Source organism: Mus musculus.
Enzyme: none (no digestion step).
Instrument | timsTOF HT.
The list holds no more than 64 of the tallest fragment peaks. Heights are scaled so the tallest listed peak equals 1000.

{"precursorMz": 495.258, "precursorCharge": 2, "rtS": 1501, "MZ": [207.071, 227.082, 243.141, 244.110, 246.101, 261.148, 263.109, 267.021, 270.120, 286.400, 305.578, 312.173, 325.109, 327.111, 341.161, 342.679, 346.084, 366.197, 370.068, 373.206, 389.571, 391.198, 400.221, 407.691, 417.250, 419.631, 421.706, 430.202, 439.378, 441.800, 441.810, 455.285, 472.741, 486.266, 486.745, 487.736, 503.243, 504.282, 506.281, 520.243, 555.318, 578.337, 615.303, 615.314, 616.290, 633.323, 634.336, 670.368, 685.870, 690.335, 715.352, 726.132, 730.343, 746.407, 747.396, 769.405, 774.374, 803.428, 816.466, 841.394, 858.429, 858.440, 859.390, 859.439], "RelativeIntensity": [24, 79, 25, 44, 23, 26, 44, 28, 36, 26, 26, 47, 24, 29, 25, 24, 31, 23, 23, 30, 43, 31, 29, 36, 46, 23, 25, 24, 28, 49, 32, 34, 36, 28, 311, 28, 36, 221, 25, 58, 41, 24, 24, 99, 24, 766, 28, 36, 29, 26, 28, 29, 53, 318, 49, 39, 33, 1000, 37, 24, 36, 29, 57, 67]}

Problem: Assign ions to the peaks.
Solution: 261.148 -> y2; 417.250 -> y3; 504.282 -> y4; 633.323 -> y5; 746.407 -> y6; 803.428 -> y7; 244.110 -> b2; 858.429 -> b7; 400.221 -> y3-NH3; 486.266 -> y4-H2O; 615.314 -> y5-H2O; 616.290 -> y5-NH3; 841.394 -> b7-NH3; 486.745 -> parent-NH3 2+

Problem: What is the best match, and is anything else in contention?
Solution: WGIESREL
Assignment confidence: high

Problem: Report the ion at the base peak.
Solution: m/z 803.428: y7, the last 7 residues (GIESREL), charge 1+.

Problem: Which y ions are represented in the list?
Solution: y2, y3, y4, y5, y6 and y7.